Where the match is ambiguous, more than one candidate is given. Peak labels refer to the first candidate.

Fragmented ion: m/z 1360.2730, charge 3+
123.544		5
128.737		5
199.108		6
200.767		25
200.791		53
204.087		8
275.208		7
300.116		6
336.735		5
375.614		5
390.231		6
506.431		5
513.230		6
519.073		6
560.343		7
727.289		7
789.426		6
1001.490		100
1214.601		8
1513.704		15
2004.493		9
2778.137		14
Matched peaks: int(TP) = 199.108; y_2+ = 275.208; int(PSD) = 300.116; y_3+ = 390.231; int(PSDNV) = 513.230; y_5+ = 560.343; y_7+ = 789.426; y_9+ = 1001.490; y_11+ = 1214.601; y_14+ = 1513.704
Possible sequences: {"SDGPPSSESTPNSTPTPTPAPTNDETPSDNVPDNDAVDKK": "uncertain, 60%"}
Neutral mass: 4077.797 Da

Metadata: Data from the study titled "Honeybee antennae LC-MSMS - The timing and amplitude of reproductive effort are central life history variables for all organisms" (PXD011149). The specimen is from Apis mellifera. The proteins were cleaved with trypsin. Instrument of acquisition: Q Exactive.